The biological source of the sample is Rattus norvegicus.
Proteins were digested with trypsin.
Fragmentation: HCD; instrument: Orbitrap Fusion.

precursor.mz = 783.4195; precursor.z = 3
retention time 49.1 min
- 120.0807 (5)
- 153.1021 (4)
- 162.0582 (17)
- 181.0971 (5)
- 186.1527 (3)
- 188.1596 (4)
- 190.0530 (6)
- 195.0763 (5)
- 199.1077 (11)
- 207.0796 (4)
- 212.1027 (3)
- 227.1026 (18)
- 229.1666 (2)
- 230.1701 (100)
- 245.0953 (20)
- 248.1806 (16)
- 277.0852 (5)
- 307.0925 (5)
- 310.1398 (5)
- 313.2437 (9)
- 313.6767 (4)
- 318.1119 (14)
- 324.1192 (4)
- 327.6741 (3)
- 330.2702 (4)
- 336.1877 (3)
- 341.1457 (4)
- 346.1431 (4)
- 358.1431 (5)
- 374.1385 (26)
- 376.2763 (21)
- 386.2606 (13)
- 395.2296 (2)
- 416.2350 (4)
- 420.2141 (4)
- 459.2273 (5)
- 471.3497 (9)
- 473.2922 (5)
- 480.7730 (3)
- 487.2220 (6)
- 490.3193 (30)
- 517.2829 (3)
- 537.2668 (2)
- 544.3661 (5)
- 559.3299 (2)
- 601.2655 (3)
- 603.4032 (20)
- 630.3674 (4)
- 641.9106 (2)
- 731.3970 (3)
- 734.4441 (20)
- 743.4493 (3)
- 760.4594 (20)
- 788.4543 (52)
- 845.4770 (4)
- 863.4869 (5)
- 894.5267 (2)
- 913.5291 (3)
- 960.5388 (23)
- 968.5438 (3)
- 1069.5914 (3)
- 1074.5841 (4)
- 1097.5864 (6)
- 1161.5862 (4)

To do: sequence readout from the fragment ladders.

Precursor: m/z 783.4195; charge: 3+; neutral mass: 2347.237 Da.

The y series goes from the C-terminus, and its starting value is water plus a proton (19.018):
y1 376.2763: +357.2585 = K(+229.16)
y2 490.3193: +114.0430 = N
y3 603.4032: +113.0839 = L/I
y4 734.4441: +131.0409 = M
y5 863.4869: +129.0428 = E
y6 960.5388: +97.0519 = P
y7 1074.5841: +114.0453 = N
Interval from the last y ion to the full peptide (MH+): 1273.66 = a gap, not read here

b ladder, read from the N-terminal end, beginning with a proton (1.007):
b1 190.0530: +189.0457 = M(+15.99) with the terminal +42.01
b2 318.1119: +128.0589 = Q
b4 788.4543: +470.3424 = possibly K(+229.16) + L/I (order not shown)
b ion 1161.5862: +373.1319 = a gap, not read here

The complement of y 1074.5841 lies 113.08 from b 1161.5862: L/I

Reading, N- to C-terminus: (+42.01)-M(+15.99)Q(470.3424 Da)(373.1319 Da)LNPEMLNK(+229.16) (unresolved stretches are given as masses). L stands for leucine or isoleucine, which have the same mass.

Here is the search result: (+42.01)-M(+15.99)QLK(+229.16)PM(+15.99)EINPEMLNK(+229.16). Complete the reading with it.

The gap of 470.3424 is LK(+229.16), calculated 470.342.
The gap of 373.1319 is PM(+15.99)E, calculated 373.131.
Peptide mass: 2347.236 Da (calculated).

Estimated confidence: 0.99
Annotated peaks:
intact tag 230.17
b4 788.45
y2 490.32
int. PM(+15.99)E 374.14
y6 960.54
y1 376.28
a4 760.46
y4 734.44
y3 603.40
a1 162.06
b2 318.11
b1 190.05
b7-CH4SO 1097.59
int. PM(+15.99)EI 487.22
int. PEM 358.14
y5 863.49
y2-NH3 473.29
y5-H2O 845.48
b7 1161.59
int. NPE 341.15
y7 1074.58
int. PM(+15.99)EIN 601.27
b6-CH4SO 968.54
y6++ 480.77
int. K(+229.16)PM(+15.99)E 731.40